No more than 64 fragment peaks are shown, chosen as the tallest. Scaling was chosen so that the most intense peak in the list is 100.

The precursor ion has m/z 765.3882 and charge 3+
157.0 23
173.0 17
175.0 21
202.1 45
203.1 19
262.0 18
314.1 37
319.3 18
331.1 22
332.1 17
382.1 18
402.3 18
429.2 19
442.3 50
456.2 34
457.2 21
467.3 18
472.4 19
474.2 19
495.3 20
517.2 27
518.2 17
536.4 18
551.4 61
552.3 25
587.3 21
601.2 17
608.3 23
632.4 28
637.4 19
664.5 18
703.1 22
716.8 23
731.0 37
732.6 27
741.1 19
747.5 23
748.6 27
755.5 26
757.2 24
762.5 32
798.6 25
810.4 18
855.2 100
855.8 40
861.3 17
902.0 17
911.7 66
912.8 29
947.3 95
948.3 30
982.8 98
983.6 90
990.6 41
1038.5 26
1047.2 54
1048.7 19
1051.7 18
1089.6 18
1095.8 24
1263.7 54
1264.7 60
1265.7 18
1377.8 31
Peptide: NSEAALNAFISSVEETLKAGDK 0.99
PTMs: none; Formula: C98H160N26O37; Mass error: -0.4 ppm; Backbone bonds with an ion: 13 of 21; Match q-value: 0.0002; Precursor neutral mass: 2293.143 Da
Peak assignments:
202.1,b2
262.0,y2
314.1,b3-NH3
319.3,y3
331.1,b3
402.3,b4
456.2,b5-NH3
608.3,y17+++
632.4,y12++
732.6,y7
762.5,y14++
855.2,y16++
861.3,y8
911.7,y17++
947.3,y18++
982.8,y19++
990.6,y9
1047.2,y20++
1089.6,y10
1263.7,y12

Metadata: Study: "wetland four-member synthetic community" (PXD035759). Experimental condition: organism: Ruminiclostridium cellulolyticum + Desulfovibrio vulgaris + Methanospirillum hungatei + Methanosaeta concilii; strain: H10 + Hildenborough + JF-1 + GP6; material: cells (quad-culture cell pellet); medium: modified VM medium with 10 g/L cellulose. The proteins had been digested by trypsin. MS2 spectra: HCD, acquired on LTQ Orbitrap Elite. Fragments were measured at unit resolution, so match them within 0.5 m/z.